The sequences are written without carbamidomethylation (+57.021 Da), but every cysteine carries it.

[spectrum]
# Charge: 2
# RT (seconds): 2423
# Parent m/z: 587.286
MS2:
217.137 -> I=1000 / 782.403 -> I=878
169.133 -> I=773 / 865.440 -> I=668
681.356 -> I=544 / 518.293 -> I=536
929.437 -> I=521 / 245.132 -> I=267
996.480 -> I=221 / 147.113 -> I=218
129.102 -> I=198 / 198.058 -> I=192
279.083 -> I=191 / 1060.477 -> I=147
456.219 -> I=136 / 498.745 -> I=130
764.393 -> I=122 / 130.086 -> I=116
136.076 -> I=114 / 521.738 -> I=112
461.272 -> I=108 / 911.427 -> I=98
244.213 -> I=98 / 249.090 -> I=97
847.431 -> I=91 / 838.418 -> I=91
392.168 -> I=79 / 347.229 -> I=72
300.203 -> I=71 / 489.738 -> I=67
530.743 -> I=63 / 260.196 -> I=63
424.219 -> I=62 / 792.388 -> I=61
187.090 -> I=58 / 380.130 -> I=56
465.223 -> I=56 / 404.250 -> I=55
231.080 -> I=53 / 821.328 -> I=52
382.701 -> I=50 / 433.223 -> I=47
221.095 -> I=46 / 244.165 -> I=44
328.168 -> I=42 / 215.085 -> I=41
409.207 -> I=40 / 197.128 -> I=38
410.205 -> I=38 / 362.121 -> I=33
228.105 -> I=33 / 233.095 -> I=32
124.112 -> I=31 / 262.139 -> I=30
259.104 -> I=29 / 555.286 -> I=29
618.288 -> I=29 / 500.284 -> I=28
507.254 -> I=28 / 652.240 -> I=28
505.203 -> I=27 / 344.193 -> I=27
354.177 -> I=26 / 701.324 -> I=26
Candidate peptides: {"IMM[Oxidation]TYGGGSIK": "99%"}
Mods: oxidation on M3
Calculated monoisotopic mass: 1172.5570 Da
Intensity explained: 77%
Order taken from the database: none
Ion assignments: y1-H2O = 129.102, y1-NH3 = 130.086, immonium Y = 136.076, y1 = 147.113, a2 = 217.137, int. M[Oxidation]T-CO = 221.095, int. M[Oxidation]T-H2O = 231.080, b2 = 245.132, int. M[Oxidation]T = 249.090, int. GGGS = 259.104, y2 = 260.196, int. MM[Oxidation] = 279.083, b3-CH4SO = 328.168, y3 = 347.229, int. MM[Oxidation]T-H2O = 362.121, int. MM[Oxidation]T = 380.130, y8-H2O(2+) = 382.701, b3 = 392.168, y4 = 404.250, y9-CH4SO(2+) = 433.223, y9-H2O(2+) = 456.219, y5 = 461.272, y9(2+) = 465.223, y10-CH4SO(2+) = 498.745, y6-H2O = 500.284, y6 = 518.293, y10-H2O(2+) = 521.738, y10(2+) = 530.743, p-CH4SO(2+) = 555.286, y7 = 681.356, y8-H2O = 764.393, y8 = 782.403, y9-CH4SO = 865.440, y9-H2O = 911.427, y9 = 929.437, y10-CH4SO = 996.480, y10 = 1060.477

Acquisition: Taxon: Entamoeba histolytica HM-1:IMSS. DSP crosslinking, anti-HA agarose immunoprecipitation, HA-peptide elution; SP3 cleanup, reduction/alkylation, on-bead trypsin digestion; nanoLC C18 reverse-phase, Orbitrap Fusion Lumos DDA with HCD; Mascot/Scaffold search. Recorded for this sample: strain: HM-1:IMSS; material: trophozoites; genotype: empty vector (pEhEx-HA mock); treatment: DSP crosslinking; medium: BIS medium; extract: anti-HA co-immunoprecipitation eluate. Peptides were generated by digestion with trypsin. Instrument = Orbitrap Fusion Lumos.